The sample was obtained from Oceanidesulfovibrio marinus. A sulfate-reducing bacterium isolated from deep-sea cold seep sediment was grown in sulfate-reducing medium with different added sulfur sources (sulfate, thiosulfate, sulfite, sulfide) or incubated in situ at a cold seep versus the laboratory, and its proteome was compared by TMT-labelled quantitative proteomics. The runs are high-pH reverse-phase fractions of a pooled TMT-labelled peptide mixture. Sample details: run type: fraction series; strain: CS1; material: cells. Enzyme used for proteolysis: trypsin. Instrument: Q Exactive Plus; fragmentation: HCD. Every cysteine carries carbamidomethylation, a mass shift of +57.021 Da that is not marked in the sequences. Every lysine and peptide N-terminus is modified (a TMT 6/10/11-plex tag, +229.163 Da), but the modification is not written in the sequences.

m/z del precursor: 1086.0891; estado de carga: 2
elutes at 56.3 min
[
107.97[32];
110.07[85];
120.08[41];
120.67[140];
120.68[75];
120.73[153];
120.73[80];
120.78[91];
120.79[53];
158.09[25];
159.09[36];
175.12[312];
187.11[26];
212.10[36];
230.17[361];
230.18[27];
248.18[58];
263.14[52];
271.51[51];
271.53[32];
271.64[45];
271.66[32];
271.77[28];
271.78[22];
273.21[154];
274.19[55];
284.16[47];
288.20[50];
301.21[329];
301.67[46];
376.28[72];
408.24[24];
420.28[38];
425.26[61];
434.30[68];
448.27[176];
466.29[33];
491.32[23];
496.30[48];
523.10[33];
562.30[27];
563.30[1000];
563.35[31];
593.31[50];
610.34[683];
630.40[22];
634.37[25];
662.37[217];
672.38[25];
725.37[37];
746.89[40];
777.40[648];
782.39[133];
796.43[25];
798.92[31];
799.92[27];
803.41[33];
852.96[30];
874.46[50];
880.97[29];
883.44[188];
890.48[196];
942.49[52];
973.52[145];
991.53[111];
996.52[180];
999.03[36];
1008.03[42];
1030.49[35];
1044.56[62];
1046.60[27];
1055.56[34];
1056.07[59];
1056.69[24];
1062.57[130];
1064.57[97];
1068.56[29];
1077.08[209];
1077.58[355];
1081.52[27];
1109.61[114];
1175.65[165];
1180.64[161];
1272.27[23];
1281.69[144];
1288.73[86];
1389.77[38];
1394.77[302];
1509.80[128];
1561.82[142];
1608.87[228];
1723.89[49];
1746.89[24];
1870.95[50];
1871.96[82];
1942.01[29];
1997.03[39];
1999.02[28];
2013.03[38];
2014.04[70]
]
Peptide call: AFDVDLTALLTGDNAHLR (prob. 0.99)
Modified residues: only the fixed ones
Monoisotopic mass: 2170.1585 Da
Precursor error: +2.4 ppm
Share of listed intensity explained: 77%
Cleavages seen: 17 of 17
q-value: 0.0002
Taxon: Oceanidesulfovibrio marinus
Precursor neutral mass: 2170.164 Da
Interpreted peaks:
- b3, 563.30
- y5, 610.34
- b5, 777.40
- intact tag, 230.17
- parent-NH3++, 1077.58
- b1, 301.21
- y1, 175.12
- y13, 1394.77
- y15, 1608.87
- b4, 662.37
- parent-H2O++, 1077.08
- b6, 890.48
- y8, 883.44
- y9, 996.52
- b2, 448.27
- b9, 1175.65
- y11, 1180.64
- a1, 273.21
- b7-H2O, 973.52
- y12, 1281.69
- b13, 1561.82
- y7, 782.39
- b8, 1062.57
- y14, 1509.80
- y10, 1109.61
- b7, 991.53
- b10, 1288.73
- imm H, 110.07
- y17 13C, 1871.96
- b8-H2O, 1044.56
- y3, 425.26
- b16++, 942.49
- y2, 288.20
- y5-NH3, 593.31
- y17, 1870.95
- y16, 1723.89
- y4, 496.30
- imm F, 120.08
- y14-NH3++, 746.89
- a2, 420.28
- b11, 1389.77
- y6, 725.37
- b17++, 999.03
- y1-NH3, 158.09
- y15-NH3++, 796.43
- y3-NH3, 408.24